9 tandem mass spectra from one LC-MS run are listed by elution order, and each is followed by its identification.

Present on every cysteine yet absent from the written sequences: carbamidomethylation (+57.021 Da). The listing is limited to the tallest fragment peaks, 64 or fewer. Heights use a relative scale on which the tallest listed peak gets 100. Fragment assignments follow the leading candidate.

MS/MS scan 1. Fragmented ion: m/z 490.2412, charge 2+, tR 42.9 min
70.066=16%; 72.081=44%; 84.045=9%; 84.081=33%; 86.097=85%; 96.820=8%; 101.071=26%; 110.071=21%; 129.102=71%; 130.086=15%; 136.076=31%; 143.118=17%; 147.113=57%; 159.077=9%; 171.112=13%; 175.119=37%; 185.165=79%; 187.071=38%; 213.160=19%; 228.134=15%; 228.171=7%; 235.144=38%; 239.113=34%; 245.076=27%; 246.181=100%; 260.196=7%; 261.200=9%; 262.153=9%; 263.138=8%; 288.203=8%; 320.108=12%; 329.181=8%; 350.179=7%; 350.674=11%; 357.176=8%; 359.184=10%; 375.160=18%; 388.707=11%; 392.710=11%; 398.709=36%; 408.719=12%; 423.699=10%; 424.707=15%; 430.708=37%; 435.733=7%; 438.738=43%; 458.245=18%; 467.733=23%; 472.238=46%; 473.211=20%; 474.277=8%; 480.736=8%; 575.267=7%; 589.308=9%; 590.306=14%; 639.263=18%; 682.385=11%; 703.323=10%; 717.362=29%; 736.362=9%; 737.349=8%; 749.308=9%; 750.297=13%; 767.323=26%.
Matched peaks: 147.113 y1, 639.263 y5, 767.323 y6, 213.160 b2, 129.102 y1-18, 130.086 y1-17, 575.267 y5-64, 703.323 y6-64, 749.308 y6-18, 750.297 y6-17, 375.160 y6-18^2, 185.165 a2, 458.245 precursor-64^2, 72.081 imm V, 84.045 imm E-18, 84.081 imm K-17, 86.097 imm L/I, 101.071 imm Q
Peptide: LVQSEM(+15.99)EK
Conf.: probable, 90%
Mass error: -1.4 ppm
Bond coverage: 3 of 7
Stretches of unproven order: L1-V2, S4-E7

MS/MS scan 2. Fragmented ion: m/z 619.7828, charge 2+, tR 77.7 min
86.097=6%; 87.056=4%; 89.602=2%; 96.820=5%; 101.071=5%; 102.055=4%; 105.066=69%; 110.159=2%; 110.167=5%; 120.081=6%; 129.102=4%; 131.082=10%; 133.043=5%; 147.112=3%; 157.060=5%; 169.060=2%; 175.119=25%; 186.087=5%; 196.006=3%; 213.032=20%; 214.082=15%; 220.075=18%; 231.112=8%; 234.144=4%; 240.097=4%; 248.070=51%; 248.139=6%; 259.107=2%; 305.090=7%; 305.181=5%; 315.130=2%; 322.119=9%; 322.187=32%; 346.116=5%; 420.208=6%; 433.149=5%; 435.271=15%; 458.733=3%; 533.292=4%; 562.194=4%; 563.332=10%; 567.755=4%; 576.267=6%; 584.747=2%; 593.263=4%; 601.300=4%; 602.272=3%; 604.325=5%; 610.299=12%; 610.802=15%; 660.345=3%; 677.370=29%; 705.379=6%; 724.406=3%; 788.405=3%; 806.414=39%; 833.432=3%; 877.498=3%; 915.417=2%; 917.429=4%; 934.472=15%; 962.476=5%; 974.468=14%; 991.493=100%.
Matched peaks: 175.119 y1, 322.187 y2, 435.271 y3, 563.332 y4, 677.370 y5, 806.414 y6, 934.472 y7, 991.493 y8, 576.267 y9^2, 248.070 b2, 305.090 b3, 433.149 b4, 562.194 b5, 660.345 y5-17, 788.405 y6-18, 458.733 y7-18^2, 974.468 y8-17, 567.755 y9-17^2, 220.075 a2, 186.087 internal GQ, 315.130 internal GQE, 346.116 internal CGQ, 86.097 imm L/I, 87.056 imm N, 101.071 imm Q, 102.055 imm E, 120.081 imm F, 133.043 imm C(cam)
Peptide: SCGQENQIFR
Conf.: confident, 99%
Mass error: +0.1 ppm
Bond coverage: 9 of 9
Stretches of unproven order: none

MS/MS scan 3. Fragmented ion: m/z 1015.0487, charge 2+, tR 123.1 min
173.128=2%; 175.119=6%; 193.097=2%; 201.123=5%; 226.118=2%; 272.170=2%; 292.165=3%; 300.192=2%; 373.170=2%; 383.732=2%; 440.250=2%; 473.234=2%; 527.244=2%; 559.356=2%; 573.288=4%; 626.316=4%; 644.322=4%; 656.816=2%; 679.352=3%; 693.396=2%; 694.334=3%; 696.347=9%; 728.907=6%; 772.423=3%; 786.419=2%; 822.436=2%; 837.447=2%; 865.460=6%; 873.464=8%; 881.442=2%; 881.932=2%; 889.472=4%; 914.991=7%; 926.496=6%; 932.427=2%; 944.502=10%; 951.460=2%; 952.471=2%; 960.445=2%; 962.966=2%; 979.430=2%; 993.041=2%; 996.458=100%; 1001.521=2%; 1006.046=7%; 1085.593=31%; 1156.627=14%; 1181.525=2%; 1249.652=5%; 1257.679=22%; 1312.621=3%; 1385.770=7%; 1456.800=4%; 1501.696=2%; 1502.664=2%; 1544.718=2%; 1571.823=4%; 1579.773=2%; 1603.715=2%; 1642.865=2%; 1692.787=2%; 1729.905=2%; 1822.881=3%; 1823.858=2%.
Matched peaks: 175.119 y1, 559.356 y5, 889.472 y9, 1085.593 y11, 1156.627 y12, 1257.679 y13, 1385.770 y14, 693.396 y14^2, 1456.800 y15, 728.907 y15^2, 1571.823 y16, 786.419 y16^2, 1642.865 y17, 1729.905 y18, 865.460 y18^2, 914.991 y19^2, 201.123 b2, 300.192 b3, 573.288 b6, 644.322 b7, 772.423 b8, 873.464 b9, 944.502 b10, 440.250 b5-18, 626.316 b7-18, 926.496 b10-18, 173.128 a2, 1006.046 precursor-18^2, 373.170 internal VSAD, 527.244 internal PVGGSE
Peptide: TVVSADAKTAPVGGSELASLR
Conf.: confident, 99%
Mass error: -1.1 ppm
Bond coverage: 12 of 20
Stretches of unproven order: T1-V2, P11-V12, G13-E16, L17-L20

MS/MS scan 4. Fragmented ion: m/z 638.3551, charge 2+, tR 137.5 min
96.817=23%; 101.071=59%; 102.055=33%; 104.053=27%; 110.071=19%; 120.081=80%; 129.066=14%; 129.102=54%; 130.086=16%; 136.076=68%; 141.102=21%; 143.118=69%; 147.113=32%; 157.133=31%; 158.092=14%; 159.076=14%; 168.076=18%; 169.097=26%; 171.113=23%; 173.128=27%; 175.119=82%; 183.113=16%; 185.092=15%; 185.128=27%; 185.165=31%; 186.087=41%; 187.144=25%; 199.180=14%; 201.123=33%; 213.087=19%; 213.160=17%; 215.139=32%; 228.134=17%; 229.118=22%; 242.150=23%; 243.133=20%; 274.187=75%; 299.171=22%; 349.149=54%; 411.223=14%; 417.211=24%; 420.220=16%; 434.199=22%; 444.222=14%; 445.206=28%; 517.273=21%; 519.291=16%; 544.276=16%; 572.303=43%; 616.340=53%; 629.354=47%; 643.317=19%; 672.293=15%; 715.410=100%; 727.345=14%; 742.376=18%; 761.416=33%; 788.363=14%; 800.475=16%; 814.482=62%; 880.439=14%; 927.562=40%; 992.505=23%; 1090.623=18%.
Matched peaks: 175.119 y1, 274.187 y2, 517.273 y4, 616.340 y5, 715.410 y6, 814.482 y7, 927.562 y8, 1090.623 y9, 186.087 b2, 349.149 b3, 168.076 b2-18, 444.222 b4-18, 445.206 b4-17, 544.276 b5-17, 101.071 a1, 158.092 a2, 629.354 precursor-18^2, 185.165 internal LV-28, 213.160 internal LV, 228.134 internal VQ, 136.076 imm Y
Peptide: QGYLVVVQDVR
Conf.: confident, 99%
Mass error: -2.1 ppm
Bond coverage: 8 of 10
Stretches of unproven order: Q1-G2, Q8-D9

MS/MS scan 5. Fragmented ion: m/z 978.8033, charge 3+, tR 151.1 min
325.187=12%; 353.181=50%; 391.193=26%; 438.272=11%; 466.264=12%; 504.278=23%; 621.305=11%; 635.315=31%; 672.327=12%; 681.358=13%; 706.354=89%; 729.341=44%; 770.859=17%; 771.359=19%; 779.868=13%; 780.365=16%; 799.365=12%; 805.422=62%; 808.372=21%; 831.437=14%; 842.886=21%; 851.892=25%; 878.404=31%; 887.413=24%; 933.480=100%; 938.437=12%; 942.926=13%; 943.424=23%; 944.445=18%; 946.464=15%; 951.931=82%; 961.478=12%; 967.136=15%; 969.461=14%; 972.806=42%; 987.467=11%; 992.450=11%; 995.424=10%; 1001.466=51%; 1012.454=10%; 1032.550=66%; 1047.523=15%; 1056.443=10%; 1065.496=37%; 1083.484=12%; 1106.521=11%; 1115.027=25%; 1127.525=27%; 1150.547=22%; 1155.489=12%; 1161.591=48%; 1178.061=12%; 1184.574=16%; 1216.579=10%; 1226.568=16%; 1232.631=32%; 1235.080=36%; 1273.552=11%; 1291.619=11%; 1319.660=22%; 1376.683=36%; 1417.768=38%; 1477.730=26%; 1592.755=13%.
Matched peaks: 391.193 y3, 504.278 y4, 635.315 y5, 706.354 y6, 805.422 y7, 933.480 y8, 1032.550 y9, 1161.591 y10, 1232.631 y11, 1319.660 y12, 1376.683 y13, 1477.730 y14, 1592.755 y15, 944.445 y18^2, 1127.525 y21^2, 1178.061 y22^2, 1235.080 y23^2, 1291.619 y24^2, 353.181 b3, 466.264 b4, 681.358 b6, 946.464 b8, 1047.523 b9, 1184.574 b10, 621.305 b11^2, 729.341 b13^2, 779.868 b14^2, 808.372 b15^2, 851.892 b16^2, 887.413 b17^2, 951.931 b18^2, 1001.466 b19^2, 1065.496 b20^2, 1115.027 b21^2, 1150.547 b22^2, 1226.568 y23-17^2, 770.859 b14-18^2, 799.365 b15-18^2, 842.886 b16-18^2, 878.404 b17-18^2, 942.926 b18-18^2, 943.424 b18-17^2, 1106.521 b21-17^2, 325.187 a3, 438.272 a4, 972.806 precursor-18^3, 771.359 b14-18^2+i, 780.365 b14^2+i
Peptide: (-17.03)-QQLINTHQTHGTDTGSAEVQVAMLSER
Conf.: confident, 99%
Mass error: -1.9 ppm
Bond coverage: 21 of 26
Stretches of unproven order: Q1-L3, H7-Q8, S25-R27

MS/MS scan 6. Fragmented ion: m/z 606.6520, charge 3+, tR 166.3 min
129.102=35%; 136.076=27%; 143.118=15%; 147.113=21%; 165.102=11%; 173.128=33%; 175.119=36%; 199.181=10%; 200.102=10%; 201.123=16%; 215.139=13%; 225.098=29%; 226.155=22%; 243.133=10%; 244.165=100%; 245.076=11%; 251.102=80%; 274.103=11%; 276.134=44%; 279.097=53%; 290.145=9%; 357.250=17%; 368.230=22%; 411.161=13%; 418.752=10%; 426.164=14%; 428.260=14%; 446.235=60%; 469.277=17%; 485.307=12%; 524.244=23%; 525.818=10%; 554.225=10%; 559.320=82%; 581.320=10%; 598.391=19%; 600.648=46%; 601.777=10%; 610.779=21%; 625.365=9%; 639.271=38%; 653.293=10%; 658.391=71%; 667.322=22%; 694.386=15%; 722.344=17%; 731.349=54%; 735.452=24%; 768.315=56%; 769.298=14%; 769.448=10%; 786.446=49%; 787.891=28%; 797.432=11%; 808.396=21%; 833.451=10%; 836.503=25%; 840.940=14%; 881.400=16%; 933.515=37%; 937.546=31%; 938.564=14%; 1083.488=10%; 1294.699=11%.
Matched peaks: 147.113 y1, 244.165 y2, 357.250 y3, 485.307 y4, 598.391 y5, 735.452 y6, 368.230 y6^2, 836.503 y7, 418.752 y7^2, 937.546 y8, 469.277 y8^2, 525.818 y9^2, 1294.699 y11, 797.432 y14^2, 840.940 y15^2, 225.098 b2, 411.161 b4, 524.244 b5, 639.271 b6, 768.315 b7, 881.400 b8, 1083.488 b10, 610.779 b11^2, 667.322 b12^2, 731.349 b13^2, 787.891 b14^2, 129.102 y1-18, 226.155 y2-18, 601.777 b11-18^2, 722.344 b13-18^2, 600.648 precursor-18^3, 215.139 internal LT, 243.133 internal EL, 245.076 internal DE, 274.103 internal SDA
Peptide: HSDAIDELTTHLQLPK
Conf.: confident, 99%
Mass error: +1.2 ppm
Bond coverage: 14 of 15
Stretches of unproven order: D3-A4

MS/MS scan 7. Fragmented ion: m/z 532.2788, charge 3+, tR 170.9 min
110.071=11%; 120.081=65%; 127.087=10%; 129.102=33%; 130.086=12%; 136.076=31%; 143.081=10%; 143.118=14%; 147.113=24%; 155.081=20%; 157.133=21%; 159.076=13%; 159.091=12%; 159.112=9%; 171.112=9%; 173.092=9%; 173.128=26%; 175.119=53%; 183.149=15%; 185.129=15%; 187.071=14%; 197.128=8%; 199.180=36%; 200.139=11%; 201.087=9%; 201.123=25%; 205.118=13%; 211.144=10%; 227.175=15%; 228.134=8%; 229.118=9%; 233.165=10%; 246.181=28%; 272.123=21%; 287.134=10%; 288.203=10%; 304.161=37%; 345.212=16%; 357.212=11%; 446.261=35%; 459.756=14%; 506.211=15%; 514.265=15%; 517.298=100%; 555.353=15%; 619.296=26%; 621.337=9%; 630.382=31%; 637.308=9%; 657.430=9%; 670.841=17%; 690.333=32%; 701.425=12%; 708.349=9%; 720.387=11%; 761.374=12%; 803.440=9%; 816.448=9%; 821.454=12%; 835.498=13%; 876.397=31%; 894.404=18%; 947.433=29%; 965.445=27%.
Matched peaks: 147.113 y1, 246.181 y2, 446.261 y4, 517.298 y5, 630.382 y6, 701.425 y7, 816.448 y8, 201.087 b2, 637.308 b5, 708.349 b6, 894.404 b8, 965.445 b9, 129.102 y1-18, 130.086 y1-17, 357.212 y3-18, 506.211 b4-18, 619.296 b5-18, 690.333 b6-18, 761.374 b7-18, 876.397 b8-18, 947.433 b9-18, 173.092 a2, 143.081 internal AA, 157.133 internal LA-28, 159.076 internal AD-28, 185.129 internal LA, 187.071 internal AD, 201.123 internal EV-28, 229.118 internal EV, 272.123 internal AAE, 110.071 imm H, 159.091 imm W
Peptide: EAWHLAADALAAEVK
Conf.: confident, 99%
Mass error: -0.3 ppm
Bond coverage: 10 of 14
Stretches of unproven order: E1-A2, W3-L5, A12-E13

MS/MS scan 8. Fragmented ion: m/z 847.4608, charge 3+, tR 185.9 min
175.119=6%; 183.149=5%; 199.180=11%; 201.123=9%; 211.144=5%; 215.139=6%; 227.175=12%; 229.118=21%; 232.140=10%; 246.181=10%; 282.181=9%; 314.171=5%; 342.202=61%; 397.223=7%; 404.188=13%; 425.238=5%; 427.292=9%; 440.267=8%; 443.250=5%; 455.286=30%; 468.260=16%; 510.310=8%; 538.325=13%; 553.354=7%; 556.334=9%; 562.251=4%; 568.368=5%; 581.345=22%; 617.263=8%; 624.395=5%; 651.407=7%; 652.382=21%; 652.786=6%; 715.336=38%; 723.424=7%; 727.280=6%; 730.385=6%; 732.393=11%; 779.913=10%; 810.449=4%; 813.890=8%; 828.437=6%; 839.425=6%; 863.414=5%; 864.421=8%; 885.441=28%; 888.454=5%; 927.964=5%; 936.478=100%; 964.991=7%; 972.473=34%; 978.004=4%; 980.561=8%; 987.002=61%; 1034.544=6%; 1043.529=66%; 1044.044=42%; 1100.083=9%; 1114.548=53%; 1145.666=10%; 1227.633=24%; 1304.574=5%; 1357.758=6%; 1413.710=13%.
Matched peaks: 246.181 y2, 1145.666 y9, 1357.758 y11, 779.913 y13^2, 936.478 y16^2, 987.002 y17^2, 1100.083 y19^2, 229.118 b2, 342.202 b3, 455.286 b4, 568.368 b5, 927.964 y16-17^2, 978.004 y17-18^2, 1034.544 y18-18^2, 651.407 b6-18, 201.123 a2, 427.292 a4, 183.149 internal PI-28, 199.180 internal LL-28, 211.144 internal PI, 215.139 internal LT, 227.175 internal LL
Peptide: IDLLLTPTDSNPDQRPIYLEVK
Conf.: probable, 90%
Mass error: +2.8 ppm
Bond coverage: 9 of 21
Stretches of unproven order: I1-D2, P7-D9, S10-N11, P12-D13, Q14-E20, V21-K22
Apparently also in the isolation window: APIWLAASGLPVDGDGR (2+, m/z 847.95): 175.119 y1, 232.140 y2, 282.181 b3, 404.188 y4, 468.260 b4, 581.345 b5, 652.382 b6, 715.336 y7, 810.449 b8, 885.441 y9, 972.473 y10, 980.561 b10, 1114.548 y12, 1227.633 y13, 1413.710 y14

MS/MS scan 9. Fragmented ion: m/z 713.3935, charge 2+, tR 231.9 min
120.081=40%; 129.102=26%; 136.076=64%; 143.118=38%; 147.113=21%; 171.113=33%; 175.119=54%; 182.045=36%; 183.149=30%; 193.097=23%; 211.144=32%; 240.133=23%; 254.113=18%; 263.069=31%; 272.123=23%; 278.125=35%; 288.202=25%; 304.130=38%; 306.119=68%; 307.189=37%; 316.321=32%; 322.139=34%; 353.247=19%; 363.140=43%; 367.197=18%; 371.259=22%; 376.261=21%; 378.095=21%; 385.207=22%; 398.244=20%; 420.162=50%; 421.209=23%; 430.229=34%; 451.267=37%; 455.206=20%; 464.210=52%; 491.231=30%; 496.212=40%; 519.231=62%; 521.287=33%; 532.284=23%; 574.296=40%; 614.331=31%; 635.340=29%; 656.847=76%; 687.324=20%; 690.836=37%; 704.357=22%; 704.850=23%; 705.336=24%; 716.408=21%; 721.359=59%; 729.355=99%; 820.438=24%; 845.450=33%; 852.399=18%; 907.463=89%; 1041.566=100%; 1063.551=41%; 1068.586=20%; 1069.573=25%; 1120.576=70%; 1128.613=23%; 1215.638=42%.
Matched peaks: 175.119 y1, 532.284 y4, 716.408 y6, 845.450 y7, 1041.566 y9, 521.287 y9^2, 1215.638 y11, 656.847 y12^2, 211.144 b2, 385.207 b4, 367.197 b4-18, 183.149 a2, 254.113 internal PSS-18, 272.123 internal PSS
Peptide: LPSSPVEAIQTQR
Conf.: probable, 90%
Mass error: +7.1 ppm
Bond coverage: 7 of 12
Stretches of unproven order: P5-V6, A8-I9, Q10-Q12

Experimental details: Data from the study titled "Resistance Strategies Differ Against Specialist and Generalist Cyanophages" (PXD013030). Sample conditions: organism: Synechococcus; treatment: cyanophage infection. Proteolytic enzyme: trypsin. Fragmentation: HCD; instrument: Q Exactive.